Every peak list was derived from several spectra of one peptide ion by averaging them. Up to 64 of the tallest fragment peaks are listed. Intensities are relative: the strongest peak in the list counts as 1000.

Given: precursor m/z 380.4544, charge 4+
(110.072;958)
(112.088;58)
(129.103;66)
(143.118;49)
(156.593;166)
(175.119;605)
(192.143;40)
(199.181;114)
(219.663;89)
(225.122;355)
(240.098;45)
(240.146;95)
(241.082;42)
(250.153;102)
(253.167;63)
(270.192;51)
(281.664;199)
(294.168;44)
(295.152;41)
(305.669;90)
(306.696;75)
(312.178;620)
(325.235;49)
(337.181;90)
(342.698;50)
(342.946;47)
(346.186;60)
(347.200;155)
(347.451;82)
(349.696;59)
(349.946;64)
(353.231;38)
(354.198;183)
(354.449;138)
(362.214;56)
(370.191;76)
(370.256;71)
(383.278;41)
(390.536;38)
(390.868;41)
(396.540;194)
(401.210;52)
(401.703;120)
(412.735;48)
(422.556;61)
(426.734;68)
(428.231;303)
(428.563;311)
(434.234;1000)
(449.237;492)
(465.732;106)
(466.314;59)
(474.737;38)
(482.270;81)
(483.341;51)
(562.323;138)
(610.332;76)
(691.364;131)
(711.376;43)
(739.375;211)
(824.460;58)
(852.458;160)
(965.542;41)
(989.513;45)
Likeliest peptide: LLRM(+57.02)EQELHHR (confidence 0.85); LLRME(+57.02)QELHHR (confidence 0.10); (+57.02)-LLRMEQELHHR (confidence 0.05)
Elemental formula: C64H107N23O18S | Explained intensity: 49% | Organism: Escherichia coli | Residues whose order the peaks leave open: L1-R3, E5-Q6
Explained peaks, assuming the first: immonium H (110.072) | immonium R-NH3 (112.088) | y2^2 (156.593) | y1 (175.119) | b3^2 (192.143) | a2 (199.181) | y3^2 (225.122) | int. LR (270.192) | y4^2 (281.664) | y2-H2O (294.168) | y2-NH3 (295.152) | y2 (312.178) | y5-H2O^2 (337.181) | y5^2 (346.186) | b3 (383.278) | y6-H2O^2 (401.210) | y6-NH3^2 (401.703) | y3 (449.237) | y7-H2O^2 (465.732) | y7^2 (474.737) | y4 (562.323) | y5 (691.364)

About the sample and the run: This sample is of Escherichia coli origin. These are HCD spectra.